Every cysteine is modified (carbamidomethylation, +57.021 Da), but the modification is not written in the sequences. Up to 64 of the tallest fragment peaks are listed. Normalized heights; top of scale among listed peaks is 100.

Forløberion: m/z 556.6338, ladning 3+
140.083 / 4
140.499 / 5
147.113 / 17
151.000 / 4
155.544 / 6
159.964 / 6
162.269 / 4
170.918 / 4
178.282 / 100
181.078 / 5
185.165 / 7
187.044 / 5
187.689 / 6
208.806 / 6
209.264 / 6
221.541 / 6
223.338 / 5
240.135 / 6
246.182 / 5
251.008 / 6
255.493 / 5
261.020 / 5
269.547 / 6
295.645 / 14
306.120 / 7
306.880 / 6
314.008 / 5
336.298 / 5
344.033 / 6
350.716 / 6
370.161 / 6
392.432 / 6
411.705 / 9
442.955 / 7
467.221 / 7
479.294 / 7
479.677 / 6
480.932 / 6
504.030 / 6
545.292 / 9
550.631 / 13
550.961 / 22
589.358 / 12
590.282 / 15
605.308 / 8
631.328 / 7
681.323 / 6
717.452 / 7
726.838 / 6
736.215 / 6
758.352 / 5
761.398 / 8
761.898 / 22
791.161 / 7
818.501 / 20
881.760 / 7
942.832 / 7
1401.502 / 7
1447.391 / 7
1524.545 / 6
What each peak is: p-NH3(3+) 550.961, y7 818.501, y1 147.113, b5 590.282, b5(2+) 295.645, p-H2O(3+) 550.631, y5 589.358, b13(2+) 761.398, b8-H2O(2+) 467.221, b3 306.120, y6 717.452, b11-H2O(2+) 631.328, y6-NH3(2+) 350.716
Likeliest peptide: (pyro)-QGHRQPYTKVTIEK (probable, 90%)
Modifications: cyclisation to pyroglutamate on the N-terminus; Formula: C74H118N22O22; Precursor error: +0.3 ppm; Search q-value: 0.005; Residues whose order the peaks leave open: Q1-H3, R4-Q5, P6-Y7, V10-E13

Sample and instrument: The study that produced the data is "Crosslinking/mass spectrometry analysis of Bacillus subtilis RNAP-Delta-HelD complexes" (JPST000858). Crosslinking mass spectrometry was used to probe how binding of the delta subunit and HelD reshapes Bacillus subtilis RNA polymerase. RNAP purified from a helD/rpoE deletion strain was assembled alone, with delta, with HelD, or with both. Each complex was crosslinked with sulfo-SDA and analysed unfractionated and as size-exclusion fractions enriched for crosslinked peptides. Sample details: organism: Bacillus subtilis; material: purified RNA polymerase complex; genotype: RNAP from helD and rpoE (delta) deletion strain; treatment: delta added; extract: SEC-enriched crosslinked peptides; fraction: SEC fraction 10. Protease for the digest: trypsin. Measured on Orbitrap Fusion Lumos.